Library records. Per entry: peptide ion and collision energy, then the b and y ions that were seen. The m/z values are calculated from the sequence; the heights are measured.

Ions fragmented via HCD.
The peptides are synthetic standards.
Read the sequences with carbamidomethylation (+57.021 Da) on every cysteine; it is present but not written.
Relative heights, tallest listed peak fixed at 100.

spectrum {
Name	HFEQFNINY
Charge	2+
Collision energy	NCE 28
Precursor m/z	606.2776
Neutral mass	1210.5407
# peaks
182.081 24 [y1]
271.622 3 [b4^2+]
285.135 11 [b2]
296.124 31 [y2]
345.156 5 [b5^2+]
402.177 18 [b6^2+]
409.208 3 [y3]
414.177 8 [b3]
458.719 13 [b7^2+]
542.236 44 [b4]
689.304 35 [b5]
803.347 100 [b6]
916.431 49 [b7]
1030.474 20 [b8]
}

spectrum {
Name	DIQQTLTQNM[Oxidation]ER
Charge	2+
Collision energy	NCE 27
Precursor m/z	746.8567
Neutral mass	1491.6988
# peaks
175.119 9 [y1]
229.118 30 [b2]
304.162 6 [y2]
357.177 34 [b3]
397.677 2 [y6^2+]
451.197 7 [y3]
454.219 5 [y7^2+]
485.235 12 [b4]
565.240 32 [y4]
568.772 2 [y9^2+]
586.283 21 [b5]
632.801 13 [y10^2+]
693.298 38 [y5]
699.367 5 [b6]
794.346 100 [y6]
800.415 4 [b7]
907.430 60 [y7]
1008.478 74 [y8]
1136.536 55 [y9]
1264.595 9 [y10]
}

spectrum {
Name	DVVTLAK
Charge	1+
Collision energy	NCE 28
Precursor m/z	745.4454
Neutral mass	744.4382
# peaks
147.113 63 [y1]
215.103 18 [b2]
218.150 42 [y2]
314.171 29 [b3]
331.234 47 [y3]
415.219 95 [b4]
432.282 100 [y4]
528.303 52 [b5]
531.350 32 [y5]
599.340 98 [b6]
630.419 29 [y6]
}

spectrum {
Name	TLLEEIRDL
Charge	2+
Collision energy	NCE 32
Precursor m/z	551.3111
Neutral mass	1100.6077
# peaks
215.139 45 [b2]
247.129 1 [y2]
328.223 4 [b3]
403.230 7 [y3]
444.245 1 [y7^2+]
457.266 1 [b4]
516.314 17 [y4]
645.357 29 [y5]
774.399 60 [y6]
887.483 100 [y7]
1000.567 3 [y8]
}

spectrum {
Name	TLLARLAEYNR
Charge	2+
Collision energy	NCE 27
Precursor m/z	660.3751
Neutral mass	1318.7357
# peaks
175.119 63 [y1]
215.139 45 [b2]
289.162 5 [y2]
328.223 23 [b3]
452.225 100 [y3]
553.309 11 [y9^2+]
555.361 16 [b5]
581.268 14 [y4]
668.445 9 [b6]
739.482 13 [b7]
765.389 37 [y6]
868.525 95 [b8]
1145.631 45 [b10]
}

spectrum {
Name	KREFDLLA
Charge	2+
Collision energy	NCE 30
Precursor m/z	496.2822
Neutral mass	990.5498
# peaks
203.139 28 [y2]
285.203 2 [b2]
316.223 1 [y3]
338.674 22 [b5^2+]
395.216 72 [b6^2+]
414.246 1 [b3]
451.758 44 [b7^2+]
561.314 6 [b4]
676.341 39 [b5]
789.425 100 [b6]
863.462 1 [y7]
902.509 6 [b7]
}

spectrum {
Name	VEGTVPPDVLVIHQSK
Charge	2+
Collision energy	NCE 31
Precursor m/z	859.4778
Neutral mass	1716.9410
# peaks
229.118 14 [b2]
234.145 2 [y2]
286.140 5 [b3]
362.203 5 [y3]
387.187 24 [b4]
486.256 5 [b5]
499.262 18 [y4]
568.327 7 [y10^2+]
612.346 14 [y5]
616.854 89 [y11^2+]
666.388 1 [y12^2+]
711.415 7 [y6]
795.388 1 [b8]
824.499 7 [y7]
923.567 5 [y8]
1038.594 8 [y9]
1135.647 14 [y10]
1232.700 100 [y11]
1331.768 4 [y12]
}

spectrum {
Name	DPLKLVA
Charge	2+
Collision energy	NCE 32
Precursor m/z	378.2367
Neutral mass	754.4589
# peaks
189.123 47 [y2]
213.087 68 [b2]
320.723 94 [y6^2+]
326.171 62 [b3]
430.302 72 [y4]
454.266 68 [b4]
543.386 57 [y5]
567.350 100 [b5]
}